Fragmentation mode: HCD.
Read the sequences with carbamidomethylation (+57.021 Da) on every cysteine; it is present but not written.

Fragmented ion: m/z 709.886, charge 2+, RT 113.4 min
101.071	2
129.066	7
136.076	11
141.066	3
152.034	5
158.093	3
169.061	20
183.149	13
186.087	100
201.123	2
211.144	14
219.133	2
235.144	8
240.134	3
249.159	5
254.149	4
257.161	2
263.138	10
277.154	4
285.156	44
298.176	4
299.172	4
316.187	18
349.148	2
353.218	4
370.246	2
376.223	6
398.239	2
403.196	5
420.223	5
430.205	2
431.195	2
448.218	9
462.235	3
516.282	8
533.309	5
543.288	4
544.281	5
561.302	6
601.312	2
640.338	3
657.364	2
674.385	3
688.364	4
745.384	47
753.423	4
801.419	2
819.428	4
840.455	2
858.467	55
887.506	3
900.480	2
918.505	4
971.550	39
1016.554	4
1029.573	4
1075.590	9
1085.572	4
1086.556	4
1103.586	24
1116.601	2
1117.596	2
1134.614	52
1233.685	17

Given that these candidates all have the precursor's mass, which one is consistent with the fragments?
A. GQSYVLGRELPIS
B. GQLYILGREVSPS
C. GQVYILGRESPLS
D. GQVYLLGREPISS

Answer: C

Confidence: high, 99%
Fragment matches: 219.133 (y2); 316.187 (y3); 688.364 (y6); 745.384 (y7); 858.467 (y8); 971.550 (y9); 1134.614 (y10); 1233.685 (y11); 186.087 (b2); 285.156 (b3); 448.218 (b4); 561.302 (b5); 674.385 (b6); 887.506 (b8); 1016.554 (b9); 1103.586 (b10); 657.364 (b12++); 201.123 (y2-H2O); 298.176 (y3-H2O); 840.455 (y8-H2O); 1116.601 (y10-H2O); 1117.596 (y10-NH3); 169.061 (b2-NH3); 430.205 (b4-H2O); 431.195 (b4-NH3); 543.288 (b5-H2O); 544.281 (b5-NH3); 1085.572 (b10-H2O); 1086.556 (b10-NH3); 158.093 (a2); 257.161 (a3); 420.223 (a4); 533.309 (a5); 1075.590 (a10); 183.149 (int. PL-CO); 211.144 (int. PL); 235.144 (int. VY-CO); 249.159 (int. YI-CO); 263.138 (int. VY); 277.154 (int. YI); 376.223 (int. VYI); 101.071 (Imm-Q); 136.076 (Imm-Y)